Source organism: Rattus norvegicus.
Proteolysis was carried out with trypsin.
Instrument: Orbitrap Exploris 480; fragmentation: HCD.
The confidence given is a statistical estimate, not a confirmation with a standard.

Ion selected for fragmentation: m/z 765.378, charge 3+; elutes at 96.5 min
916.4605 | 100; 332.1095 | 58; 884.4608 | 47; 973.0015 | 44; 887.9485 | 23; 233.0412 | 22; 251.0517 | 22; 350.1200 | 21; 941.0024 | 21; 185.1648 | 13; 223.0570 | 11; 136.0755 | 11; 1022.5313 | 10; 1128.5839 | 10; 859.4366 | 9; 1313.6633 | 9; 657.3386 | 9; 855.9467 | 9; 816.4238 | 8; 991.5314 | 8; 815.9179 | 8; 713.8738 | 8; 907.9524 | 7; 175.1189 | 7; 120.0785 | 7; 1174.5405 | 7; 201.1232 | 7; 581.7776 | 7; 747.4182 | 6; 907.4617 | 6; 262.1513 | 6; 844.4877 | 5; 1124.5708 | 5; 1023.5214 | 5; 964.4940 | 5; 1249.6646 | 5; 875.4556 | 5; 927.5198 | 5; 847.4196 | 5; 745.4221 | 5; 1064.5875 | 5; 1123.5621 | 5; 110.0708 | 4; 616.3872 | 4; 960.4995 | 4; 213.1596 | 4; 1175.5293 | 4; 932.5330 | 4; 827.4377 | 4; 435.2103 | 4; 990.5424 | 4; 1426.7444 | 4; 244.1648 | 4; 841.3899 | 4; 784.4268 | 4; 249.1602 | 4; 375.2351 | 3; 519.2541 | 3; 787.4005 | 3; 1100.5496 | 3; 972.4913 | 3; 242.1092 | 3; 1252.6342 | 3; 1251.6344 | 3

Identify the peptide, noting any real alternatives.
C(mmts)TVIGGSGFLGQHM(ox)VEQLLSR (prob. 99%)

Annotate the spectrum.
110.0708 -> imm H, 120.0785 -> imm F, 175.1189 -> y1, 185.1648 -> internal VI-CO, 201.1232 -> internal TV, 213.1596 -> internal VI, 223.0570 -> a2, 233.0412 -> b2-H2O, 251.0517 -> b2, 262.1513 -> y2, 332.1095 -> b3-H2O, 350.1200 -> b3, 375.2351 -> y3, 657.3386 -> y11^2, 713.8738 -> y12^2, 745.4221 -> y6, 815.9179 -> y14^2, 816.4238 -> y14^2+i, 827.4377 -> y15-CH4SO^2, 844.4877 -> y7, 855.9467 -> y16-CH4SO^2, 859.4366 -> y15^2, 884.4608 -> y17-CH4SO^2, 887.9485 -> y16^2, 907.4617 -> y17-H2O^2, 907.9524 -> y17-NH3^2, 916.4605 -> y17^2, 927.5198 -> y8-CH4SO, 941.0024 -> y18-CH4SO^2, 964.4940 -> y18-NH3^2, 973.0015 -> y18^2, 990.5424 -> y19-CH4SO^2, 991.5314 -> y8, 1022.5313 -> y19^2, 1064.5875 -> y9-CH4SO, 1128.5839 -> y9, 1249.6646 -> y11-CH4SO, 1313.6633 -> y11, 1426.7444 -> y12

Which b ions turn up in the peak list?
b2 and b3.

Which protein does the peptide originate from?
Sterol-4-alpha-carboxylate 3-dehydrogenase, decarboxylating (Nsdhl, Q5PPL3), residues 29 to 49.